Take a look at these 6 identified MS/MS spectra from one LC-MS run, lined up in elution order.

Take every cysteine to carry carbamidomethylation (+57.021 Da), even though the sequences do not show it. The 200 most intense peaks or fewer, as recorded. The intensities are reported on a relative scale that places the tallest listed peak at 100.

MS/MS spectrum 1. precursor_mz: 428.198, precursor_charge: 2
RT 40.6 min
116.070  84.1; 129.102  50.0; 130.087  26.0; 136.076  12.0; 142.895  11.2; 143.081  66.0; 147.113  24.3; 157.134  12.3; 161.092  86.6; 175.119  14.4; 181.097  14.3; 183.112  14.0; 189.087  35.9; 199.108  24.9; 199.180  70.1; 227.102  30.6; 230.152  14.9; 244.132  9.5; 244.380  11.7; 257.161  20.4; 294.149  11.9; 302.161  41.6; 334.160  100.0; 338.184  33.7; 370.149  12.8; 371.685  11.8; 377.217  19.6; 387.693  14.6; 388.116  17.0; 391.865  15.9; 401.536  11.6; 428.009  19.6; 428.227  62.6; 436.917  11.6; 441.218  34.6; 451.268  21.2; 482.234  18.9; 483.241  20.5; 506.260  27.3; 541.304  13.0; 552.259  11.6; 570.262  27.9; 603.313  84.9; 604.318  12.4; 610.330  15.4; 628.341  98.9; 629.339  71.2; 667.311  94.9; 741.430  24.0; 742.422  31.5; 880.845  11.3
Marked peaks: y1 +K = 147.113; y2 +M[+15.9949] = 294.149; y3 +F = 441.218; y4 +E = 570.262; y5 +P = 667.311; y5++ = 334.160; b2 +ST = 189.087; y1-H2O = 129.102; y1-NH3 = 130.087; y2-CH4SO = 230.152; y3-CH4SO = 377.217; y4-CH4SO = 506.260; y5-CH4SO = 603.313; y5-CH4SO++ = 302.161; a2 = 161.092; y5-CH4SO M+1 = 604.318
Sequence: STPEFM[+15.9949]K [99%]

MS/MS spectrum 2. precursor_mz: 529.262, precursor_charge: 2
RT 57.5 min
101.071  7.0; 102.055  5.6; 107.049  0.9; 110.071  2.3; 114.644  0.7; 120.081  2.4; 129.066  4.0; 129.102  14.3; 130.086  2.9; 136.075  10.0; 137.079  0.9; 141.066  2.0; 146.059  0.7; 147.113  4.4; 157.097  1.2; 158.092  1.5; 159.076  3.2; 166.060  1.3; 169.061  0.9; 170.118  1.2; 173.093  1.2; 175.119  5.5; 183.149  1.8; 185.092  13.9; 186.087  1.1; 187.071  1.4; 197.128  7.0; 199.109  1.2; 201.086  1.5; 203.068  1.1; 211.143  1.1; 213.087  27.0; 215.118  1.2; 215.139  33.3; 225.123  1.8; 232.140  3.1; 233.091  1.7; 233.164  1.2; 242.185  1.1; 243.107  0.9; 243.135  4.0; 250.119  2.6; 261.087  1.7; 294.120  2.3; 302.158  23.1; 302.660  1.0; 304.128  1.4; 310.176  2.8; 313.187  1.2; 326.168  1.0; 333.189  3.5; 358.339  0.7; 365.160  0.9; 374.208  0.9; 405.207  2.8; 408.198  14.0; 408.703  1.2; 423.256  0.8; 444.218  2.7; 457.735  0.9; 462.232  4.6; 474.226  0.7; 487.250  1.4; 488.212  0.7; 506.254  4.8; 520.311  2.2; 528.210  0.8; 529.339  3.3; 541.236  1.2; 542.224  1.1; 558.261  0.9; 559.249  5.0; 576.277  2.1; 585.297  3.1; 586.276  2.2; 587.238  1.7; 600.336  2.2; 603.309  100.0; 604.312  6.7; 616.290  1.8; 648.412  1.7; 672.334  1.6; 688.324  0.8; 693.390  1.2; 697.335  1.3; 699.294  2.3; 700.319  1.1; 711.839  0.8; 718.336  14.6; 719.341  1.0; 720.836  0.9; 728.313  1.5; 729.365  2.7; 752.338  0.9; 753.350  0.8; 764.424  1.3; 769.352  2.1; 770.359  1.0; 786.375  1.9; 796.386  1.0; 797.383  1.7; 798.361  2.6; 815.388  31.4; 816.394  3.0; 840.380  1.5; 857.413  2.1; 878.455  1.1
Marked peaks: y1 +R = 175.119; y3 +TE = 405.207; y4 +T = 506.254; y5 +P = 603.309; y5++ = 302.158; y6 +D = 718.336; y7 +P = 815.388; y7++ = 408.198; b2 +EL = 243.135; y1-NH3 = 158.092; y5-H2O = 585.297; y6-H2O = 700.319; y7-H2O = 797.383; y7-NH3 = 798.361; b2-H2O = 225.123; a1 = 102.055; a2 = 215.139; LP-CO internal = 183.149; PD-CO internal = 185.092; PT internal = 199.109; LP internal = 211.143; PD internal = 213.087; LPD internal = 326.168; y5++ M+1 = 302.660; y7++ M+1 = 408.703; y5 M+1 = 604.312; y6 M+1 = 719.341; y7 M+1 = 816.394
Sequence: ELPDPTTER [99%]

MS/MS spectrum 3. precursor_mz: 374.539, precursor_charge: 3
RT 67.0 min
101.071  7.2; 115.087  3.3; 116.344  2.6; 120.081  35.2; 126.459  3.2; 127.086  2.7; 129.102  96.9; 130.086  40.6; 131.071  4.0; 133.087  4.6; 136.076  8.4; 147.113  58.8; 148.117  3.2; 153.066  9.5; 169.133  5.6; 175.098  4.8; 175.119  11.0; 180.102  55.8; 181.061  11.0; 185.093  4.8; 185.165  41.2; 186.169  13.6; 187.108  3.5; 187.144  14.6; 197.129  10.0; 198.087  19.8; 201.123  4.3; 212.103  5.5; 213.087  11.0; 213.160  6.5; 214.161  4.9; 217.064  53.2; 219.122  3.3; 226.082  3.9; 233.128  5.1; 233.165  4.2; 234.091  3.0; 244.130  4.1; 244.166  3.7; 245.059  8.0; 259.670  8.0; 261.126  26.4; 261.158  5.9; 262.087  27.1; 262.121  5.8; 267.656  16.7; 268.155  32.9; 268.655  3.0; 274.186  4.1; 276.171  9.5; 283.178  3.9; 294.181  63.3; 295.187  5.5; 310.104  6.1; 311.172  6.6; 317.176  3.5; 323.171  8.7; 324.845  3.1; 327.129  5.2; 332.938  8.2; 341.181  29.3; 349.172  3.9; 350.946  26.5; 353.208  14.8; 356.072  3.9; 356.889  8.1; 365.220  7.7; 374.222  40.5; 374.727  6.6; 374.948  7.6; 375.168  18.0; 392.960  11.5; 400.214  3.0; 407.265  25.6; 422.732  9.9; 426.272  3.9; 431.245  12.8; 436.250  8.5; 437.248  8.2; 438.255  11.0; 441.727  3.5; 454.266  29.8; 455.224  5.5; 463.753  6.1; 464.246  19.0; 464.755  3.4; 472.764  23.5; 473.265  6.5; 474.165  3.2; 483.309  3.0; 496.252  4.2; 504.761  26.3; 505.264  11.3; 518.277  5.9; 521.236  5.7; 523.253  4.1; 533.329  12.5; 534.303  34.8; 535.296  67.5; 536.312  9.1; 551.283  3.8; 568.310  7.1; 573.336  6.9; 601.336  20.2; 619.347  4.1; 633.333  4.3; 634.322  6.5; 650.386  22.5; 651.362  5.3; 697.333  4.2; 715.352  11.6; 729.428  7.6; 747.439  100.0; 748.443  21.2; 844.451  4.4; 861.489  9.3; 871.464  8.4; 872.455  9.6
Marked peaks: y1 +K = 147.113; y2 +F = 294.181; y3 +I = 407.265; y5 +DK = 650.386; y6 +P = 747.439; y7 +N = 861.489; y7++ = 431.245; y8++ +M[+15.9949] = 504.761; b2 +IM[+15.9949] = 261.126; y1-H2O = 129.102; y1-NH3 = 130.086; y2-H2O = 276.171; y4-NH3++ = 259.670; y6-H2O = 729.428; y6-H2O++ = 365.220; y7-NH3 = 844.451; y7-NH3++ = 422.732; y8-CH4SO++ = 472.764; y8-NH3++ = 496.252; b2-CH4SO = 197.129; b3-CH4SO = 311.172; b5-CH4SO = 523.253; b6-H2O = 697.333; b6-H2O++ = 349.172; precursor-CH4SO+++ = 353.208; NPD internal = 327.129; PDK internal = 341.181; PDKI internal = 454.266; NPDK internal = 455.224; M[+15.9949]NPD internal = 474.165; PDKIF internal = 601.336; immonium F = 120.081; y1 M+1 = 148.117; y2 M+1 = 295.187; y8-CH4SO++ M+1 = 473.265; y8++ M+1 = 505.264; y6 M+1 = 748.443
Sequence: IM[+15.9949]NPDKIFK [99%]

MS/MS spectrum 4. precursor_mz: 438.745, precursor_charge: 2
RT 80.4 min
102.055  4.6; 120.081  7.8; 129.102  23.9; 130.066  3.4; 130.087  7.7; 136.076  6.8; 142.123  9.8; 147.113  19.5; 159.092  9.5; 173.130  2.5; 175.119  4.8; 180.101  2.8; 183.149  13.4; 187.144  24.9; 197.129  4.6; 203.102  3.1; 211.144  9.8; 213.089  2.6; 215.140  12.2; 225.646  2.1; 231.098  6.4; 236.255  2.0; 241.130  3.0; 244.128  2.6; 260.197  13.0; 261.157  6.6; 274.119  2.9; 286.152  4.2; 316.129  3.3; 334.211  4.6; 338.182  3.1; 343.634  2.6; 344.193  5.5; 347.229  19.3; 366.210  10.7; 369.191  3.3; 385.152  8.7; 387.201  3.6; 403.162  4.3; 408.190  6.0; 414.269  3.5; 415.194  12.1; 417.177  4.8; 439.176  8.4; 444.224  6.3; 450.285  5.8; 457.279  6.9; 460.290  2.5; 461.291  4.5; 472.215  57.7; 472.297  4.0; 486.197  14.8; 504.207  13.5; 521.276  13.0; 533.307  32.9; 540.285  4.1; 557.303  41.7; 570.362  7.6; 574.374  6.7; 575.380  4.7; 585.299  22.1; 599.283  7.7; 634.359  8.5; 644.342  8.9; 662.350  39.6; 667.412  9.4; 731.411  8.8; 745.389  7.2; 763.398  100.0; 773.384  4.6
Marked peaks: y1 +K = 147.113; y2 +I = 260.197; y3 +S = 347.229; y4 +W = 533.307; y5 +E = 662.350; y6 +T = 763.398; b2 +IT = 215.140; y1-H2O = 129.102; y1-NH3 = 130.087; y5-H2O = 644.342; y6-H2O = 745.389; b2-H2O = 197.129; b5-H2O = 599.283; a2 = 187.144; TE-CO internal = 203.102; TE-H2O internal = 213.089; TE internal = 231.098; WS internal = 274.119; EW internal = 316.129; WSI-H2O internal = 369.191; EWS-H2O internal = 385.152; WSI internal = 387.201; EWS internal = 403.162; TEW internal = 417.177; TEWS internal = 504.207; immonium E = 102.055; immonium W = 159.092
Sequence: ITEWSIK [99%]
Probably co-isolated: REEGIPLLM[+15.9949]NK (3+), giving y2 = 261.157; b2 = 286.152; y3 = 408.190; b3 = 415.194; b4 = 472.215; y4 = 521.276; b5 = 585.299; y5 = 634.359; y6 = 731.411

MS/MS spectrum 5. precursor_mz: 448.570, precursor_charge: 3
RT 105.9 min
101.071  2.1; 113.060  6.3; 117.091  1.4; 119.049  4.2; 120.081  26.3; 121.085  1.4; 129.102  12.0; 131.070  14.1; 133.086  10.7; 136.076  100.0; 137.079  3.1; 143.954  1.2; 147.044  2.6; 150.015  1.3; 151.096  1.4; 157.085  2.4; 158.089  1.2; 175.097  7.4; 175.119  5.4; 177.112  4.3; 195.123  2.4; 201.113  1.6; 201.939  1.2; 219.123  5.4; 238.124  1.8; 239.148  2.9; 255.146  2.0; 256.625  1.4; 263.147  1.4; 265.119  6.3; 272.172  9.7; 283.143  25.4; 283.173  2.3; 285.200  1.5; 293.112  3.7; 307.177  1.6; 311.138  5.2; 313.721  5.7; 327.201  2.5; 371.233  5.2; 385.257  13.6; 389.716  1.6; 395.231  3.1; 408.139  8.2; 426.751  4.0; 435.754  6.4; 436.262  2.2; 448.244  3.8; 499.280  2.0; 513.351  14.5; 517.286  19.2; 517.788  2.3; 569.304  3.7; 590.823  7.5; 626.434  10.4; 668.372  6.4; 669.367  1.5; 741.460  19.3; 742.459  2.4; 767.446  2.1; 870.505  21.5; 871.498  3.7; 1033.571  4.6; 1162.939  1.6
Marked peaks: y1 +R = 175.119; y2 +P = 272.172; y3 +L = 385.257; y4 +K = 513.351; y5 +L = 626.434; y5++ = 313.721; y6 +D = 741.460; y6++ = 371.233; y7 +E = 870.505; y7++ = 435.754; y8 +Y = 1033.571; y8++ = 517.286; y9++ +F = 590.823; b2 +YF = 311.138; y2-NH3 = 255.146; y7-H2O++ = 426.751; a2 = 283.143; YE-CO internal = 265.119; YE internal = 293.112; YED internal = 408.139; immonium F = 120.081; immonium Y = 136.076; immonium F M+1 = 121.085; immonium Y M+1 = 137.079; y8++ M+1 = 517.788; y6 M+1 = 742.459
Sequence: YFYEDLKLPR [99%]

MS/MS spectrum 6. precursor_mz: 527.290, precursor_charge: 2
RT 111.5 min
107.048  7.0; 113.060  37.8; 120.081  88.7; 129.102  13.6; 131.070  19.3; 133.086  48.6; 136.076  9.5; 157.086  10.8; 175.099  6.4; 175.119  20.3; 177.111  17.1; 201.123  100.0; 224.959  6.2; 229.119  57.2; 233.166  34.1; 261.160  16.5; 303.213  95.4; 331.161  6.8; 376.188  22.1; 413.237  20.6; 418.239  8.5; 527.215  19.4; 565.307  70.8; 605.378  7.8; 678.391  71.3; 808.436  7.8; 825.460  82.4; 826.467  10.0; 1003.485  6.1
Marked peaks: y1 +R = 175.119; y2 +K = 303.213; y3 +D = 418.239; y4 +F = 565.307; y5 +I = 678.391; y6 +F = 825.460; y6++ = 413.237; b2 +DL = 229.119; b3 +F = 376.188; y6-NH3 = 808.436; a2 = 201.123; LF-CO internal = 233.166; LF internal = 261.160; immonium F = 120.081; y6 M+1 = 826.467
Sequence: DLFIFDKR [99%]

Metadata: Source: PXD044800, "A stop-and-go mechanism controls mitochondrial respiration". The specimen is from Saccharomyces cerevisiae. Sample details: material: mitochondria. The protease here was trypsin. The data come from Orbitrap Exploris 480.